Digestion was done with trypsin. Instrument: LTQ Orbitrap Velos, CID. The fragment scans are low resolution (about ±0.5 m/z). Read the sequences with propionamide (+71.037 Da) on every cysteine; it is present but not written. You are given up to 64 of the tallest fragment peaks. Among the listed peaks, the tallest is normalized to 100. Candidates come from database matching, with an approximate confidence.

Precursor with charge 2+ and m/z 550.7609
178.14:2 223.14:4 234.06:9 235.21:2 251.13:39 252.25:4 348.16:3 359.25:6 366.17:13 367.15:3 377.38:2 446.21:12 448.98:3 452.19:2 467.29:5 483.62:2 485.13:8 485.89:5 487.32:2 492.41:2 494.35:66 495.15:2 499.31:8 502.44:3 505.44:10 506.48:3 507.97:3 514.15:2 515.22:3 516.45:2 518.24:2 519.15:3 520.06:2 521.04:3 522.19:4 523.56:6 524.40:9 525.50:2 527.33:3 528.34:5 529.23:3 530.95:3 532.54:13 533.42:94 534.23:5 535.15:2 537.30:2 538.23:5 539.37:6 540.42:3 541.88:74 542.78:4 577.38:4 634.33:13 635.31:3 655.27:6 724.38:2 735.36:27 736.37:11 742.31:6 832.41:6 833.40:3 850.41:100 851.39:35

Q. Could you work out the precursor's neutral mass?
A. (m/z − 1.00728) × 2 = 1099.507 Da.

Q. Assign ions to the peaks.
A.
- 359.25: y3 +PSR
- 446.21: y4 +S
- 577.38: y5 +M
- 634.33: y6 +G
- 735.36: y7 +T
- 850.41: y8 +D
- 494.35: y9^2+ +H
- 251.13: b2 +LH
- 366.17: b3 +D
- 467.29: b4 +T
- 524.40: b5 +G
- 655.27: b6 +M
- 742.31: b7 +S
- 832.41: y8-18
- 348.16: b3-18
- 724.38: b7-18
- 223.14: a2
- 541.88: parent-18^2+
- 367.15: b3 iso1
- 525.50: b5 iso1
- 635.31: y6 iso1
- 736.37: y7 iso1
- 851.39: y8 iso1

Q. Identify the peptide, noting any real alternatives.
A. LHDTGMSPSR
Estimated confidence: 99%